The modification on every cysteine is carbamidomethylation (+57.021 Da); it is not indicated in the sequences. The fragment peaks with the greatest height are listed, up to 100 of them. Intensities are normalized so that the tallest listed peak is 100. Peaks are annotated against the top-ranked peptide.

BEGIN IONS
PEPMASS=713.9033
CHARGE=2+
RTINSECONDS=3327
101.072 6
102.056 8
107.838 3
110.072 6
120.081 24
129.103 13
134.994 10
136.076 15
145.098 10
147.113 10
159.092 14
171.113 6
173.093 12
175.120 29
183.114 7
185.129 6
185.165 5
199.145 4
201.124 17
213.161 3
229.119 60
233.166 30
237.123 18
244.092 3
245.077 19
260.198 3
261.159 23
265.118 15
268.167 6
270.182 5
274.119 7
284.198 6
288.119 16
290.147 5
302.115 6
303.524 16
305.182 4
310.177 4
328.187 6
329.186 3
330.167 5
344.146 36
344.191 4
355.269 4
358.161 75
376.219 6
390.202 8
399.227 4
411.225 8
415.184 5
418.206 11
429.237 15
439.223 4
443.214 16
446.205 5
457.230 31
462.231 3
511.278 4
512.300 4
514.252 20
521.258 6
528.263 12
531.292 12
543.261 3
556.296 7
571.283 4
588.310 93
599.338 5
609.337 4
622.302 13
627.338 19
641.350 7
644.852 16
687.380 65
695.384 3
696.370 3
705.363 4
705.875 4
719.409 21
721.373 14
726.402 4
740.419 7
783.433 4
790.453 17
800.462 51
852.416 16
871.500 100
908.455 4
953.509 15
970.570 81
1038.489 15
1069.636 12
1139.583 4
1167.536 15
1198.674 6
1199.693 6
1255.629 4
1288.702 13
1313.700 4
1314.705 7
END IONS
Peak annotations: y1 175.120, y2 290.147, y3 418.206, y4 531.292, y5 588.310, y6 687.380, y6²⁺ 344.191, y7 800.462, y8 871.500, y9 970.570, y10 1069.636, y11 1198.674, y12 1313.700, b2 229.119, b3 358.161, b4 457.230, b5 556.296, b6 627.338, b7 740.419, y5-NH3 571.283, y7-NH3 783.433, b4-H2O 439.223, a2 201.124, a3 330.167, a4 429.237, a6 599.338, internal VA 171.113, internal AL 185.129, internal LV-CO 185.165, internal VV 199.145, internal LV 213.161, internal QD 244.092, internal DE 245.077, internal VVA 270.182, internal VAL 284.198, internal EVV-H2O 310.177, internal EVV 328.187, internal DEV 344.146, internal EVVA 399.227, internal DEVV 443.214, Q immonium 101.072, E immonium 102.056
Candidates:
1. IDEVVALVGLQDR (very high)
Molecular formula: C62H107N17O21; Calculated monoisotopic mass: 1425.7827 Da; Matched intensity: 60%; Bonds covered: 12 of 12; Protein match: ABC transporter ATP-binding protein (KB449_04345, A0ABT6TBI4); Location: 115-127; Residues the ladder does not order: none

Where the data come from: Sample source (organism): Cohnella sp. A xanthan-degrading Cohnella sp. isolate from spoiled food thickener was grown on LB, glucose mineral medium or xanthan mineral medium. Culture supernatant secretomes (three biological replicates per medium) were compared by label-free proteomics to find xanthan-induced enzymes, leading to the xanthanase CspXan9 and its novel CBM66 xanthan-binding module. Recorded for this sample: strain: 56 VKM B-36720; genome: JAZDQE000000000; material: culture supernatant (secretome); extract: in-gel tryptic digest. enzyme=trypsin. Spectra were recorded on Q Exactive HF using HCD fragmentation.